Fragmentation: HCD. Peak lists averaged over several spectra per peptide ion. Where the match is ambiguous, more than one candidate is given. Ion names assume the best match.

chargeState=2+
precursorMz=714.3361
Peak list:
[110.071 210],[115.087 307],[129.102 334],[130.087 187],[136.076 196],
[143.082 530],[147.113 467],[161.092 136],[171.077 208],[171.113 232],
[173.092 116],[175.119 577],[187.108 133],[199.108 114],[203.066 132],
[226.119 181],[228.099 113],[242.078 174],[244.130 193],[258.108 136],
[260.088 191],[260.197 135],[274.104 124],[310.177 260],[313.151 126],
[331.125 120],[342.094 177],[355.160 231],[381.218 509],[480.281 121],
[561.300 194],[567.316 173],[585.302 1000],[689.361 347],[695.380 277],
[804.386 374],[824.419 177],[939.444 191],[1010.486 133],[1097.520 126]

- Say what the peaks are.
  y1 +K 147.113
y2 +Y 310.177
y3 +A 381.218
y4 +V 480.281
y5 +S 567.316
y7 +GA 695.380
y8 +E 824.419
y9 +D 939.444
y10 +A 1010.486
y11 +S 1097.520
b2 +AA 143.082
b3 +T 244.130
y1-H2O 129.102
y1-NH3 130.087
b3-H2O 226.119
b4-H2O 313.151
a2 115.087
internal VA 171.113
internal AT 173.092
internal SV 187.108
internal EGA 258.108
internal SAD 274.104
Imm-Y 136.076

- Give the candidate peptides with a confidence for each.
  1. AATSSADEGASVAYK | secure

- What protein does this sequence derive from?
  UPF0381 protein YiiS (yiiS, P32162), residues 52 to 66.